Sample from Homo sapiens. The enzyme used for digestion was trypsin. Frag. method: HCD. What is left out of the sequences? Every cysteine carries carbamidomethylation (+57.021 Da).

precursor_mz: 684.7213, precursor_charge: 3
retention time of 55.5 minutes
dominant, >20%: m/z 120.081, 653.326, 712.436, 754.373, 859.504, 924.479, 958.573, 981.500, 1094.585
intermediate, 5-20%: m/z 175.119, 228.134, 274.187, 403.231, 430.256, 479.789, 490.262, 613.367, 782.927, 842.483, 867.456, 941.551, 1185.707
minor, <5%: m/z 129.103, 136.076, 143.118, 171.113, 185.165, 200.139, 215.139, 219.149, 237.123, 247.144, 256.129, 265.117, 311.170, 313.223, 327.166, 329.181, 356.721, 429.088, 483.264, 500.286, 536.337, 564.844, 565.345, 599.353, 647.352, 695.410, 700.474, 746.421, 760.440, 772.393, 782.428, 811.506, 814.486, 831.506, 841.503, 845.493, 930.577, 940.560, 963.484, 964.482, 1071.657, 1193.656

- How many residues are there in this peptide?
  The peptide has 19 residues.

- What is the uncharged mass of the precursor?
  It is 2051.142 Da, since (m/z − 1.00728) × 3 gives that value.

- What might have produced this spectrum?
  - NGSKLIVFVIGGITYSEVR - 99%

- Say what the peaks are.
  120.081 imm. F | 136.076 imm. Y | 143.118 int IG-28 | 171.113 int IG | 175.119 y1 | 215.139 int IT | 219.149 int VF-28 | 228.134 int IGG | 237.123 y4-17^2 | 247.144 int VF | 265.117 int TY | 274.187 y2 | 327.166 y5^2 | 329.181 int GGIT | 356.721 b7^2 | 403.231 y3 | 430.256 b8^2 | 479.789 b9^2 | 490.262 y4 | 500.286 b5 | 536.337 b10^2 | 564.844 b11^2 | 565.345 b11^2 M+1 | 613.367 b6 | 653.326 y5 | 695.410 b7-17 | 712.436 b7 | 754.373 y6 | 831.506 a8 | 842.483 b8-17 | 859.504 b8 | 867.456 y7 | 924.479 y8 | 930.577 a9 | 940.560 b9-18 | 941.551 b9-17 | 958.573 b9 | 963.484 y9-18 | 964.482 y9-17 | 981.500 y9 | 1071.657 b10 | 1094.585 y10 | 1185.707 b12 | 1193.656 y11

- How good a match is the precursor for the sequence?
  Theory gives m/z 684.7211; the error is then +0.3 ppm.

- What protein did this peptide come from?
  Syntaxin-binding protein 3 (STXBP3, O00186), residues 527 to 545.

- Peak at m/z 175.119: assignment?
  At m/z 175.119: y1, corresponding to the last residue (R), charge 1+.

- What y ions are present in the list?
  y1, y2, y3, y4, y5, y6, y7, y8, y9, y10 and y11.